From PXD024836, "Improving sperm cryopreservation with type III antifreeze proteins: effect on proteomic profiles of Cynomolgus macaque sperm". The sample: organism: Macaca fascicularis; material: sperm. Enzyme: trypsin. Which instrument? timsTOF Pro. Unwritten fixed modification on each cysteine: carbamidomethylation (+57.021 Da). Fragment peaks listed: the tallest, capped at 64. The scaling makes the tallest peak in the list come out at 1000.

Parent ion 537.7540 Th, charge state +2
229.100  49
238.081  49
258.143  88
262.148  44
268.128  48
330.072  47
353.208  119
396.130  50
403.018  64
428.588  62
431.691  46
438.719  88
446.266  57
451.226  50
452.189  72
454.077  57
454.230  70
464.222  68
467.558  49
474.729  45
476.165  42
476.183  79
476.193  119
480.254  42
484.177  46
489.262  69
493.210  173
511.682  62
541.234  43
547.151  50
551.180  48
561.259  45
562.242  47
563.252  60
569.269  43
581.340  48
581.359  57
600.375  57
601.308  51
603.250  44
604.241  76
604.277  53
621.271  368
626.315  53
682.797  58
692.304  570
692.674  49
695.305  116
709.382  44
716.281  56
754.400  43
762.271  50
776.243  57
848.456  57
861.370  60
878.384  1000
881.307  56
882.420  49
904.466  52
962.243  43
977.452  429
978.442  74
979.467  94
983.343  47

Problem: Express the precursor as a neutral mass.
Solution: 1073.493 Da, obtained as 2 × (m/z − 1.00728).

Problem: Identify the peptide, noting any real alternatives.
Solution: PVWAQCASR
How sure: 99%
Also possible: nothing close

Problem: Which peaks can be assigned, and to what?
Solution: 262.148 y2; 493.210 y4; 621.271 y5; 692.304 y6; 878.384 y7; 977.452 y8; 476.183 y4-17; 604.241 y5-17

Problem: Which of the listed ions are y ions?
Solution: y2, y4, y5, y6, y7 and y8.